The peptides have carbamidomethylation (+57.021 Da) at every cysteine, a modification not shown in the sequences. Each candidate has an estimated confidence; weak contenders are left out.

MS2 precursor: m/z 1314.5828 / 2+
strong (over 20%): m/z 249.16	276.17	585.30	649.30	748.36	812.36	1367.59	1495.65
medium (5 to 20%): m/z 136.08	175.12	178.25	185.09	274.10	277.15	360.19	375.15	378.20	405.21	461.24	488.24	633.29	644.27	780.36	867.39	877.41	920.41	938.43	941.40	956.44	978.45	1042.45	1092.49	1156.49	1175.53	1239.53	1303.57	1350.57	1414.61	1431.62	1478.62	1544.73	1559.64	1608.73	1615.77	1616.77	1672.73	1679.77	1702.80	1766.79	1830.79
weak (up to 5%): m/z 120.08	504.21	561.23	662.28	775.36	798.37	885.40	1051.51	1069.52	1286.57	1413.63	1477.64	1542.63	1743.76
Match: YLTTGDFSALQQM[Oxidation]NTEYPM[Oxidation]ETR [very strong]
Modified residues: oxidation on M13 and oxidation on M19 | Calculated monoisotopic mass: 2627.1520 Da | Precursor error: -0.4 ppm | Explained intensity: 78% | Backbone bonds with an ion: 14 of 21 | Measured neutral mass: 2627.151 Da | Order not shown by the fragments: Y1-L2, T4-F7, Q11-M13, P18-M19
Ions assigned:
y(1)+ +R	175.12
y(2)+ +T	276.17
y(3)+ +E	405.21
y(5)+ +PM[Oxidation]	649.30
y(6)+ +Y	812.36
y(7)+ +E	941.40
y(8)+ +T	1042.45
y(9)+ +N	1156.49
y(12)+ +QQM[Oxidation]	1559.64
y(13)+ +L	1672.73
y(14)+ +A	1743.76
y(15)+ +S	1830.79
b(2)+ +YL	277.15
b(3)+ +T	378.20
b(7)+	798.37
b(8)+ +S	885.40
b(9)+ +A	956.44
b(10)+ +L	1069.52
y(5)-CH4SO+	585.30
y(6)-CH4SO+	748.36
y(7)-CH4SO+	877.41
y(8)-CH4SO+	978.45
y(9)-CH4SO+	1092.49
y(10)-CH4SO+	1239.53
y(11)-CH4SO+	1367.59
y(12)-CH4SO+	1495.65
y(12)-NH3+	1542.63
y(13)-CH4SO+	1608.73
y(14)-CH4SO+	1679.77
b(3)-H2O+	360.19
b(4)-H2O+	461.24
b(6)-H2O+	633.29
b(7)-H2O+	780.36
b(8)-H2O+	867.39
b(9)-H2O+	938.43
b(10)-H2O+	1051.51
a(2)+	249.16
int(TGD)	274.10
int(TTGD)	375.15
imm(F)	120.08
imm(Y)	136.08

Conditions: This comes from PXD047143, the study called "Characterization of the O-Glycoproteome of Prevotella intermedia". The biological source of the sample is Prevotella intermedia ATCC 25611 = DSM 20706. Sample details: strain: ATCC 25611. Proteolytic enzyme: trypsin. MS instrument: Orbitrap Fusion Lumos.